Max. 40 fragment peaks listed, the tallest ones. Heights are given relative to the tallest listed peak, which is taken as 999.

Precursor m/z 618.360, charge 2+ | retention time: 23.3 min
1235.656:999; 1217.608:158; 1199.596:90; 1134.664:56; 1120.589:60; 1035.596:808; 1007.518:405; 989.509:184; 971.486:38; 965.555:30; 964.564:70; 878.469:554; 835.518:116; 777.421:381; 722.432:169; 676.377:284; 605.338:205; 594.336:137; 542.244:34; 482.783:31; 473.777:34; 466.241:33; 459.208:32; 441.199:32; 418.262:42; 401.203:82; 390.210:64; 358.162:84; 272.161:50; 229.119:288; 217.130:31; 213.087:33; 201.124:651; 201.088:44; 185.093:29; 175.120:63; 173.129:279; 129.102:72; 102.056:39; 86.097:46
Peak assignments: y1 (175.120), y3 (466.241), y4 (594.336), y5 (722.432), y6 (835.518), y6(2+) (418.262), y7 (964.564), y7(2+) (482.783), y8 (1035.596), y9 (1134.664), b2 (201.124), b3 (272.161), b4 (401.203), y7-H2O(2+) (473.777), a2 (173.129), imm(L/I) (86.097), imm(E) (102.056)
Potential peptides:
- TVAEIKKQYR (secure)
Modified residues: none
Calculated monoisotopic mass: 1234.7034 Da
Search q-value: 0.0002
Source protein: Translocation protein SEC63 homolog (SEC63, Q9UGP8)
Order not shown by the fragments: Q8-Y9
Probably co-isolated: DLETTASKTNR, charge 2, m/z 618.32; its peaks: b2 (229.119), b3 (358.162), y3 (390.210), b4 (459.208), y5 (605.338), y6 (676.377), y7 (777.421), y8 (878.469), y9 (1007.518)

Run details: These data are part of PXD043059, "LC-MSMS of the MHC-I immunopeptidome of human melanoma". Organism: Homo sapiens. Recorded for this sample: extract: MHC class I immunoprecipitated peptides. The experiment did not involve protease digestion of the sample. Source instrument: orbitrap.